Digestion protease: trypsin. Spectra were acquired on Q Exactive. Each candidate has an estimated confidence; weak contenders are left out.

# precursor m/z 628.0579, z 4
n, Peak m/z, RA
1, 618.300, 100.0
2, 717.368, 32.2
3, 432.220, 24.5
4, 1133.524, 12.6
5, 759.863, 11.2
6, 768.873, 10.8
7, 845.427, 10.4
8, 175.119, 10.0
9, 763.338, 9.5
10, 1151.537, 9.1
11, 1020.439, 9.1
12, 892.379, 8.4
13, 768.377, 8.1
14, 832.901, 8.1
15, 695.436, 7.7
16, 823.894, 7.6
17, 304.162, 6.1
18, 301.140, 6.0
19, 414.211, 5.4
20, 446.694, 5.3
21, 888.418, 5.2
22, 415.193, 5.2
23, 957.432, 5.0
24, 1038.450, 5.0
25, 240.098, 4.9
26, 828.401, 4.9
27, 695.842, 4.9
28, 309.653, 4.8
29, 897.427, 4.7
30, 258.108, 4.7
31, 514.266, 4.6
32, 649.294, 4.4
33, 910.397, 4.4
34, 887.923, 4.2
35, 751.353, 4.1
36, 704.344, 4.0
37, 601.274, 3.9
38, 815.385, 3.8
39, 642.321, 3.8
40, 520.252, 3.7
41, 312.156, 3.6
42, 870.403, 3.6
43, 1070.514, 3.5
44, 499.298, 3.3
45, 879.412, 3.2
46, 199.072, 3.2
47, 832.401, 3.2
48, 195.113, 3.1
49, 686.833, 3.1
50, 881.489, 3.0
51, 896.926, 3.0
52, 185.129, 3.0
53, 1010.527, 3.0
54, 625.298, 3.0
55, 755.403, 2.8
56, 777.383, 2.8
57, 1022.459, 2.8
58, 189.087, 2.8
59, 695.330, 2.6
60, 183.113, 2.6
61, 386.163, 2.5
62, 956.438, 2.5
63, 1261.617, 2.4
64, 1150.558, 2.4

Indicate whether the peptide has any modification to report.
No, none.

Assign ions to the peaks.
175.119 = y1 +R; 304.162 = y2 +E; 432.220 = y3 +Q; 618.300 = y4 +W; 309.653 = y4 2+; 717.368 = y5 +V; 845.427 = y6 +Q; 910.397 = b8; 1038.450 = b9 +Q; 1151.537 = b10 +L; 704.344 = b12 2+ +KQ; 768.873 = b13 2+ +E; 832.901 = b14 2+ +Q; 896.926 = b15 2+ +Q; 414.211 = y3-H2O; 415.193 = y3-NH3; 601.274 = y4-NH3; 301.140 = y4-NH3 2+; 828.401 = y6-NH3; 199.072 = b2-H2O; 312.156 = b3-H2O; 520.252 = b5-H2O; 649.294 = b6-H2O; 763.338 = b7-H2O; 892.379 = b8-H2O; 446.694 = b8-H2O 2+; 1020.439 = b9-H2O; 1133.524 = b10-H2O; 1261.617 = b11-H2O; 759.863 = b13-H2O 2+; 823.894 = b14-H2O 2+; 887.923 = b15-H2O 2+; 888.418 = b15-NH3 2+; 189.087 = a2; 185.129 = internal LA; 240.098 = internal EQ-H2O; 258.108 = internal EQ; 386.163 = internal QEQ; 514.266 = internal KQEQ; 897.427 = b15 2+ 13C

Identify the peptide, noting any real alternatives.
1) ESLAHENEQLKQEQQVWQER (confidence 99%)

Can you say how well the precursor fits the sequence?
Taking 628.0571 as the calculated m/z, the error equals +1.3 ppm.

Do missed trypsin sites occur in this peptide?
1 (after K11).